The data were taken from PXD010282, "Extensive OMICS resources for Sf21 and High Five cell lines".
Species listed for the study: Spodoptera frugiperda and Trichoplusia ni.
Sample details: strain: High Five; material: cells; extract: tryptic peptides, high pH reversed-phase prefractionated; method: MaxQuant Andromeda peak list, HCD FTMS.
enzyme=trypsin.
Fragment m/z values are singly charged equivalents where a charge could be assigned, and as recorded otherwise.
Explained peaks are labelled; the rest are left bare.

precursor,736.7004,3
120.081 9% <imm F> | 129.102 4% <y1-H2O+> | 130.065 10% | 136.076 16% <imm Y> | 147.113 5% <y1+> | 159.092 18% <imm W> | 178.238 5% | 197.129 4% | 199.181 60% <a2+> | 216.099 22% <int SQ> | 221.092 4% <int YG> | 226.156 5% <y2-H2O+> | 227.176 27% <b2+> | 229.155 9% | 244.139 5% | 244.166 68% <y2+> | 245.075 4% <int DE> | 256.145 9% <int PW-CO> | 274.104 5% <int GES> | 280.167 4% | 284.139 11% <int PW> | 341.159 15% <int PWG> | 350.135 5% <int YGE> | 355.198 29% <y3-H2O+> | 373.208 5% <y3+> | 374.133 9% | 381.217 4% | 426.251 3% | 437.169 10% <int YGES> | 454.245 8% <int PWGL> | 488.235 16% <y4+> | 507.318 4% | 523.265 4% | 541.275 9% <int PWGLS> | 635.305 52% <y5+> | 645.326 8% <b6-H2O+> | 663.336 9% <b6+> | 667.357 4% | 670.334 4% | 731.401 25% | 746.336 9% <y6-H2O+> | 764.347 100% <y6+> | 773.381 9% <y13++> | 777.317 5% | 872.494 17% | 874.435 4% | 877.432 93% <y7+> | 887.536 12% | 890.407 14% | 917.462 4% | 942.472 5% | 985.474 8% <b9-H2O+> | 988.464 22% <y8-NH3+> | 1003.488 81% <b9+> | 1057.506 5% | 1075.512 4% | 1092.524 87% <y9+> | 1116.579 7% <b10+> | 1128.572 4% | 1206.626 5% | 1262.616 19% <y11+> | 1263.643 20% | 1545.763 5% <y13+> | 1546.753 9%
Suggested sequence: LLYGESPWGLSQIEFDEPK
Reliability: 99%
Theoretical neutral mass: 2207.0787 Da
Bond coverage: 12 of 18
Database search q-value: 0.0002
Observed mass: 2207.079 Da
Stretches of unproven order: Y3-S6, P7-W8, S11-Q12